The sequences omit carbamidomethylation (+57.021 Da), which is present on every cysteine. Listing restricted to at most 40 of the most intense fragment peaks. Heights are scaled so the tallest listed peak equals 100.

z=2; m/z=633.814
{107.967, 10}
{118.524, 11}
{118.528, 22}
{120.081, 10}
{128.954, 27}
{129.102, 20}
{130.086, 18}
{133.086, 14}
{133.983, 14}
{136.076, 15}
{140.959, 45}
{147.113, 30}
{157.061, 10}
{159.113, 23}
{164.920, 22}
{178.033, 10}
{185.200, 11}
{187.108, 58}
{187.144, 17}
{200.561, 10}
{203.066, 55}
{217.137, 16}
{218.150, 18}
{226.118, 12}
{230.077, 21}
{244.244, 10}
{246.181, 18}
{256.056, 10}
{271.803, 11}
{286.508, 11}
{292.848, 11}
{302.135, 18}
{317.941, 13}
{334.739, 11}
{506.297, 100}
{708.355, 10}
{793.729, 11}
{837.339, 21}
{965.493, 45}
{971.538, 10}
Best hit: SDVSGLSDPYVK (0.99)
Mods: none
Molecular formula: C55H87N13O21
Intensity explained: 40%
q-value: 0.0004
Protein: Synaptotagmin-4 (Syt4, P40749)
Protein's organism: Mus musculus
Precursor neutral mass: 1265.613 Da
Order not shown by the fragments: S1-D2, S4-L6, S7-D8, P9-Y10
Ions assigned:
{107.967, 10} (?)
{118.524, 11} (?)
{118.528, 22} (?)
{120.081, 10} (?)
{128.954, 27} (?)
{129.102, 20} (y1-18)
{130.086, 18} (y1-17)
{133.086, 14} (?)
{133.983, 14} (?)
{136.076, 15} (imm. Y)
{140.959, 45} (?)
{147.113, 30} (y1)
{157.061, 10} (?)
{159.113, 23} (?)
{164.920, 22} (?)
{178.033, 10} (?)
{185.200, 11} (?)
{187.108, 58} (?)
{187.144, 17} (?)
{200.561, 10} (?)
{203.066, 55} (b2)
{217.137, 16} (?)
{218.150, 18} (?)
{226.118, 12} (?)
{230.077, 21} (?)
{244.244, 10} (?)
{246.181, 18} (y2)
{256.056, 10} (?)
{271.803, 11} (?)
{286.508, 11} (?)
{292.848, 11} (?)
{302.135, 18} (b3)
{317.941, 13} (?)
{334.739, 11} (?)
{506.297, 100} (y4)
{708.355, 10} (y6)
{793.729, 11} (?)
{837.339, 21} (?)
{965.493, 45} (y9)
{971.538, 10} (?)

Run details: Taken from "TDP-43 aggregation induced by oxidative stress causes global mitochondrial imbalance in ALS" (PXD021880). The sample was sourced from Mus musculus. Protein cleavage by trypsin. Which instrument? Q Exactive HF. Peaks come from MaxQuant's processed lists, in which most multiply charged fragments are given as 1+.